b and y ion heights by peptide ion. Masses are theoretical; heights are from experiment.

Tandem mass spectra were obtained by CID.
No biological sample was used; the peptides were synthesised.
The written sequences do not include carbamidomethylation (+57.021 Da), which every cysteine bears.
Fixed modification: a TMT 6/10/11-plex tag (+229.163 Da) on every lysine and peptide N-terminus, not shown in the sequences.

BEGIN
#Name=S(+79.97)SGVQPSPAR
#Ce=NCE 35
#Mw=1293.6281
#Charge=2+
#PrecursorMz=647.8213
Mass	Rel. Int.	Annotation
246.156	1	y2
343.209	18	y3
397.169	16	b1
430.241	6	y4
449.741	2	y9(2+)
484.201	3	b2
527.294	100	y5
541.222	12	b3
640.290	22	b4
655.352	27	y6
754.421	9	y7
768.349	78	b5
811.442	18	y8
865.402	3	b6
898.474	42	y9
952.434	3	b7
1049.487	1	b8
1120.524	8	b9
END

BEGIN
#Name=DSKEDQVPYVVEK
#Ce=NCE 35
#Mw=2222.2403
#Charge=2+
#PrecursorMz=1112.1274
Mass	Rel. Int.	Annotation
345.197	2	b1
376.276	13	y1
505.318	16	y2
581.311	2	b6(2+)
604.387	21	y3
630.845	6	b7(2+)
703.455	8	y4
760.904	6	b9(2+)
789.487	5	b3
810.438	7	b10(2+)
859.972	3	b11(2+)
866.518	3	y5
896.516	3	y11(2+)
918.530	11	b4
924.493	5	b12(2+)
940.032	100	y12(2+)
963.571	91	y6
1033.557	96	b5
1062.640	11	y7
1161.615	24	b6
1190.698	53	y8
1260.684	62	b7
1305.725	11	y9
1357.736	3	b8
1434.768	3	y10
1520.800	7	b9
1619.868	21	b10
1718.937	10	b11
1847.979	15	b12
1879.058	3	y12
END

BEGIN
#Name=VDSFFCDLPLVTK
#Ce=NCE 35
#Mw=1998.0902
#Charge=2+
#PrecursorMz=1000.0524
Mass	Rel. Int.	Annotation
329.239	3	b1
376.276	9	y1
444.266	25	b2
477.323	21	y2
531.298	7	b3
576.392	12	y3
678.366	13	b4
689.476	4	y4
786.529	54	y5
825.434	14	b5
899.613	76	y6
985.465	5	b6
1014.640	6	y7
1100.492	100	b7
1174.670	13	y8
1213.576	32	b8
1310.629	2	b9
1321.739	11	y9
1423.713	7	b10
1468.807	4	y10
1522.781	10	b11
1555.839	17	y11
1623.829	3	b12
1670.866	6	y12
END

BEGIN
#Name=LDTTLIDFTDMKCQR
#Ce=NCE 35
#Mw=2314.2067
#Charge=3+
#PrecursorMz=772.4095
Mass	Rel. Int.	Annotation
343.254	6	b1
410.737	1	y4(2+)
458.281	15	b2
463.208	2	y3
476.257	42	y5(2+)
533.770	2	y6(2+)
559.329	3	b3
584.294	6	y7(2+)
657.828	100	y8(2+)
660.377	9	b4
715.342	6	y9(2+)
820.466	2	y4
828.426	3	y11(2+)
878.950	4	y12(2+)
886.545	7	b6
927.010	5	b12(2+)
929.474	25	y13(2+)
951.507	5	y5
986.987	12	y14(2+)
1001.572	43	b7
1007.026	2	b13(2+)
1066.533	3	y6
1071.055	12	b14(2+)
1148.640	2	b8
1167.581	2	y7
1314.650	3	y8
1364.715	10	b10
1429.677	3	y9
END